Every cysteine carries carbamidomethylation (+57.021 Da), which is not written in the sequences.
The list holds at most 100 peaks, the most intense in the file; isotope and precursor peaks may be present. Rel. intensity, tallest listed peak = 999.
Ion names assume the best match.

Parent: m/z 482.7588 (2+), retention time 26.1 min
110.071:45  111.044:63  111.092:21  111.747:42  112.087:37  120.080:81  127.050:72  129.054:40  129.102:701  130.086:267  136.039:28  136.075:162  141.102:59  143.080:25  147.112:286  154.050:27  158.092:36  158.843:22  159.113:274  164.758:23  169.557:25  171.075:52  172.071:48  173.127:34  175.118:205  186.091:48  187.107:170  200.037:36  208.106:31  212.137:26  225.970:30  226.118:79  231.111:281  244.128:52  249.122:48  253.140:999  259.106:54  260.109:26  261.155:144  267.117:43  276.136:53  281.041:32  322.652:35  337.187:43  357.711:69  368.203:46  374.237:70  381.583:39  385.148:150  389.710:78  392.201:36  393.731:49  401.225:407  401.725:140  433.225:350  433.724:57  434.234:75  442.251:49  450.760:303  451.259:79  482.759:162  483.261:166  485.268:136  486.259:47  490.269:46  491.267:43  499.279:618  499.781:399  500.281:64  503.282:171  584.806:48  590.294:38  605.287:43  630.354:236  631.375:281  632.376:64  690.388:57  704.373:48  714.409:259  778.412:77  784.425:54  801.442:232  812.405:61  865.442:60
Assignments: 129.102: y1-H2O, 130.086: y1-NH3, 147.112: y1, 159.113: a2, 187.107: b2, 244.128: y2-NH3, 261.155: y2, 357.711: y6-CH4SO^2, 374.237: y3, 389.710: y6^2, 401.225: y7-CH4SO^2, 401.725: y7-CH4SO^2 iso1, 433.225: y7^2, 433.724: y7^2 iso1, 450.760: p-CH4SO^2, 451.259: p-CH4SO^2 iso1, 482.759: p^2, 483.261: p^2 iso1, 485.268: y4-H2O, 486.259: y4-NH3, 503.282: y4, 631.375: y5, 632.376: y5 iso1, 714.409: y6-CH4SO, 778.412: y6, 801.442: y7-CH4SO, 865.442: y7
Candidates, best first:
- VSM(+15.99)KELNK: 0.99
Chemical formula: C40H73N11O14S | Calculated mass: 963.5059 Da | Error: -3.0 ppm | Matched intensity: 49% | Bonds covered: 7 of 7 | Source protein: Protein delta homolog 1 (DLK1, P80370) | Residues: 287-294 | Organism: Homo sapiens | Observed mass: 963.503 Da | Order not fixed by the main ion series: none

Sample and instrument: Material from Homo sapiens was analysed. Digestion of the proteins employed trypsin. Fragmentation method: HCD.